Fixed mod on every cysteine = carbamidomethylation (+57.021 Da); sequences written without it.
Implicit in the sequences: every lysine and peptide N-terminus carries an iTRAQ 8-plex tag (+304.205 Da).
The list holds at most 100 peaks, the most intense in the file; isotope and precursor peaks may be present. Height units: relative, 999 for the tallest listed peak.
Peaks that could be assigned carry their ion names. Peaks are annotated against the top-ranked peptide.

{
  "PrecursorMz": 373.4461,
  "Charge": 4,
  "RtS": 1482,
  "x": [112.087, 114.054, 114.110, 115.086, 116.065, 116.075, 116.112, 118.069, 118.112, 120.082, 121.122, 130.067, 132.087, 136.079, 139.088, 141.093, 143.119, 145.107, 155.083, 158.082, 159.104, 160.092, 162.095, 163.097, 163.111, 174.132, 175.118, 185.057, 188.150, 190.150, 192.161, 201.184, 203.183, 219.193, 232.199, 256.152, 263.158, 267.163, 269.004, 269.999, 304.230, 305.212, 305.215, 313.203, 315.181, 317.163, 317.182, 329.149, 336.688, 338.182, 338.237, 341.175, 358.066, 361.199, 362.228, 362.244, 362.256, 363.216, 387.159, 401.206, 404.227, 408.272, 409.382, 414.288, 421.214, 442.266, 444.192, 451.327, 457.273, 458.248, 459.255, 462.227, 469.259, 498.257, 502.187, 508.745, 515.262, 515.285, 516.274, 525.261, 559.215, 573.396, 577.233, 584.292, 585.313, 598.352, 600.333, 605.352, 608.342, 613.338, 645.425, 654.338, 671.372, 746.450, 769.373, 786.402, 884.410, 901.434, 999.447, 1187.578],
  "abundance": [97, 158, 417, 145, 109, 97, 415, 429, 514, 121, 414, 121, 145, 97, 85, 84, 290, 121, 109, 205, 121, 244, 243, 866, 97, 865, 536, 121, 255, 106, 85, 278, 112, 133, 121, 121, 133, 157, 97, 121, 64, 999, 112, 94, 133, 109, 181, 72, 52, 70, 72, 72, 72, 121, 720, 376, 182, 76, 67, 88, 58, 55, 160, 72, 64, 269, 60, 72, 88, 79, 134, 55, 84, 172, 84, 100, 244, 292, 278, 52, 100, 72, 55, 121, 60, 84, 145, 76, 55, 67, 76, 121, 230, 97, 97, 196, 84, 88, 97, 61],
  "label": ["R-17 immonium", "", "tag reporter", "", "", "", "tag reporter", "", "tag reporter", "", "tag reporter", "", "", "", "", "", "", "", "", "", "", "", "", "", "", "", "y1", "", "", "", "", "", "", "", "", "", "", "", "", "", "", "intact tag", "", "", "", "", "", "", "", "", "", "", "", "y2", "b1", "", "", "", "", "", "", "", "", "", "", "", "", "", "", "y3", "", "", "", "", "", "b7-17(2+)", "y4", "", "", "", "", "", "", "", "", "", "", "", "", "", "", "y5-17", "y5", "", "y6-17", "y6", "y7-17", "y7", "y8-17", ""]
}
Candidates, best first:
#1 GLDDDRGPWR	very strong, 99%
Modified residues: only the fixed ones
Mass error: -1.8 ppm
Bond coverage: 8 of 9
Source protein: Eukaryotic translation initiation factor 3 subunit A (EIF3A, A0ABI7WQT7)
Residues: 1082-1091

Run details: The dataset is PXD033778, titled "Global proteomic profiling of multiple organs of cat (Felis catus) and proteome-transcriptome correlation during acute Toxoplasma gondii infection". Sample organism: Felis catus. Digestion enzyme: trypsin. Spectra from TripleTOF 5600.